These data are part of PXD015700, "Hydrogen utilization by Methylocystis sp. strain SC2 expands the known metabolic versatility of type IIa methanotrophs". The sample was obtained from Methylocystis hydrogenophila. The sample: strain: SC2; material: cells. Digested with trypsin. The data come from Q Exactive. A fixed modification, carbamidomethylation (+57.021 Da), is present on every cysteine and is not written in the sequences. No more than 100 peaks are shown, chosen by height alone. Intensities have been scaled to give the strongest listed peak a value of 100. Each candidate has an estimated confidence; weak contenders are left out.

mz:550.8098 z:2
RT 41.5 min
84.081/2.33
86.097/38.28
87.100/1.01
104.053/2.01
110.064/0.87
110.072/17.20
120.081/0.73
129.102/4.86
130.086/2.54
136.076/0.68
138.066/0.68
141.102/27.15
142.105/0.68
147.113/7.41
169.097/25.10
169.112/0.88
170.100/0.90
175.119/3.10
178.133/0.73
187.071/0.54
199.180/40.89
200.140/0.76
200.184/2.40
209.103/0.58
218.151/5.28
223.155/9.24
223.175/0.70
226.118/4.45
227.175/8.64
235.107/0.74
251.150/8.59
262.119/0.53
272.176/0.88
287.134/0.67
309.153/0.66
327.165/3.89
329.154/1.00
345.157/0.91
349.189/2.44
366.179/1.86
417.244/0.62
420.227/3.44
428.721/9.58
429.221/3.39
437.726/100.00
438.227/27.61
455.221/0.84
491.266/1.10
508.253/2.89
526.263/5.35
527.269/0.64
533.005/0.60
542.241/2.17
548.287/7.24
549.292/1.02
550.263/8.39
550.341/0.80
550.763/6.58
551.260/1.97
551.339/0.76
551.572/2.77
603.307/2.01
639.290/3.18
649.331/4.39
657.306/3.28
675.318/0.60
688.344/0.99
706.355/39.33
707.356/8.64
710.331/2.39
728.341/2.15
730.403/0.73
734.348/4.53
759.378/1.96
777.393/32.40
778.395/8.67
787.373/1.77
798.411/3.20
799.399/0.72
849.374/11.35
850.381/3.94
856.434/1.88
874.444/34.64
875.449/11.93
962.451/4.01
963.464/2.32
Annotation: y1 (147.113) | y2 (218.151) | y3 (349.189) | y4 (420.227) | y5 (491.266) | y6 (548.287) | y7 (649.331) | y8 (706.355) | y9 (777.393) | y10 (874.444) | y10^2+ (437.726) | b2 (227.175) | y1-H2O (129.102) | y1-NH3 (130.086) | y2-H2O (200.140) | y8-H2O (688.344) | y9-H2O (759.378) | y10-H2O (856.434) | y10-H2O^2+ (428.721) | a2 (199.180) | int. PA-CO (141.102) | int. PA (169.097) | int. PAG (226.118) | int. AGTG (287.134) | int. PAGT (327.165) | int. AAMA (345.157) | int. PAGTGA (455.221) | K-NH3 immonium (84.081) | L/I immonium (86.097) | M immonium (104.053) | L/I immonium M+1 (87.100) | int. PA-CO M+1 (142.105) | int. PA M+1 (170.100) | a2 M+1 (200.184) | y10-H2O^2+ M+1 (429.221) | y10^2+ M+1 (438.227) | y6 M+1 (549.292) | y8 M+1 (707.356) | y9 M+1 (778.395) | y10 M+1 (875.449)
Top hit: LIPAGTGAAMAK
Certainty: confident, 99%
Other contenders: none in contention
Mods: none | Explained intensity: 79% | Cleavages seen: 10 of 11 | Protein: DNA-directed RNA polymerase subunit beta' (rpoC, A0A9W6LR85) | Position in protein: 1350-1361 | Measured neutral mass: 1099.605 Da
Likely co-fragmented peptide: HLDMGELER (2+, m/z 550.26): y1 (175.119) | b2 (251.150) | b3 (366.179) | y3 (417.244) | y5 (603.307) | y6 (734.348) | y7 (849.374)